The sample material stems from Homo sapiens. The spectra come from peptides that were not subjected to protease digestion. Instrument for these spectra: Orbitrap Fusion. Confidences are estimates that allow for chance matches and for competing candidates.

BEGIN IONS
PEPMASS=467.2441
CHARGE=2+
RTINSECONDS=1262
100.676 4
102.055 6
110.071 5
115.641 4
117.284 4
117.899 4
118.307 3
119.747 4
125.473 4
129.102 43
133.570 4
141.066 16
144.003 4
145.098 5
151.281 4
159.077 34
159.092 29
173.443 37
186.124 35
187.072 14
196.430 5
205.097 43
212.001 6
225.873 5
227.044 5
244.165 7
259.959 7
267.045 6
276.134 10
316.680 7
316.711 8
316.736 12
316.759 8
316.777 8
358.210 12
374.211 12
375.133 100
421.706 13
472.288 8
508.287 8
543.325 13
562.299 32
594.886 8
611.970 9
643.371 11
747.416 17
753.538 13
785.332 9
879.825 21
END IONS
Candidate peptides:
1) GEGKGKTAW	good
Mods: none
Formula: C41H64N12O13
Theoretical neutral mass: 932.4716 Da
Precursor error: +2.2 ppm
Bond coverage: 4 of 8
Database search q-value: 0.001
Protein's organism: Homo sapiens
Order taken from the database: G1-E2, G3-K4, G5-T7
Peak labels:
102.055 immonium E
159.077 a2
159.092 immonium W
187.072 b2
205.097 y1
276.134 y2
358.210 int(GKTA)
374.211 y7^2
562.299 y5
747.416 y7